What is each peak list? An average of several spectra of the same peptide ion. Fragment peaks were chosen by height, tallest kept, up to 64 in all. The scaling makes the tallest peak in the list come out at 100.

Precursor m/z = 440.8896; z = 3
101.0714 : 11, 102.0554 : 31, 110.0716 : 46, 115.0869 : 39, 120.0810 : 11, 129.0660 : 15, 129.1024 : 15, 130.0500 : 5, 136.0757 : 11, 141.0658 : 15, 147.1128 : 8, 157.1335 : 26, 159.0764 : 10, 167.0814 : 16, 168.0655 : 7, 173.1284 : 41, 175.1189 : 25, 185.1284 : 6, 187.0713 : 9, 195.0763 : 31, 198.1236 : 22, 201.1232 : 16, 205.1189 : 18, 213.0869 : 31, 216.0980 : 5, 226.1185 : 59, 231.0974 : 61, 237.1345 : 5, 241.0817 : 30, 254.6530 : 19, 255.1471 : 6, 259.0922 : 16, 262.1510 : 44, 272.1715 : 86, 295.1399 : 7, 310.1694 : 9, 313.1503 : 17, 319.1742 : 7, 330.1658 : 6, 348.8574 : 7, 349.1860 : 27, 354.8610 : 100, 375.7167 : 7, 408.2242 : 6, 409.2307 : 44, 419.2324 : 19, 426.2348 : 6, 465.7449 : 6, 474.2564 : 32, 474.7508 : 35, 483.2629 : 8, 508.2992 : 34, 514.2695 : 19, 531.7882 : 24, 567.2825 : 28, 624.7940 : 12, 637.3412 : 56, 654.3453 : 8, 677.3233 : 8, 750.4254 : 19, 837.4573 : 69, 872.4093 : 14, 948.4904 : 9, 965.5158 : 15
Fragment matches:
- y1, 175.1189
- y2, 272.1715
- y3, 409.2307
- y3++, 205.1189
- y4, 508.2992
- y4++, 254.6530
- y5, 637.3412
- y5++, 319.1742
- y6, 750.4254
- y6++, 375.7167
- y7, 837.4573
- y7++, 419.2324
- y8, 965.5158
- y8++, 483.2629
- y9++, 531.7882
- y9+++, 354.8610
- b2, 259.0922
- y2-NH3, 255.1471
- y5-H2O++, 310.1694
- y8-NH3, 948.4904
- y8-H2O++, 474.2564
- y8-NH3++, 474.7508
- b2-H2O, 241.0817
- a1, 102.0554
- a2, 231.0974
- int SI-CO, 173.1284
- int PQ-CO, 198.1236
- int SI, 201.1232
- int QS, 216.0980
- int PQ, 226.1185
- int VH, 237.1345
- int PQS-H2O, 295.1399
- int PQS, 313.1503
- int SIE, 330.1658
- int PQSI, 426.2348
- int PQSIEV, 654.3453
- Imm-Q, 101.0714
- Imm-H, 110.0716
Plausible peptides:
- EEPQSIEVHPR (prob. 99%)
PTMs: none
Chemical formula: C56H89N17O20
Theoretical neutral mass: 1319.6470 Da
Share of listed intensity explained: 71%
Bond coverage: 9 of 10
From protein: HTH-type transcriptional repressor PurR (purR, P0ACP7)
Location: 314-324
Order not fixed by the main ion series: none

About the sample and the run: The sample is from Escherichia coli. MS2 fragmentation method: HCD.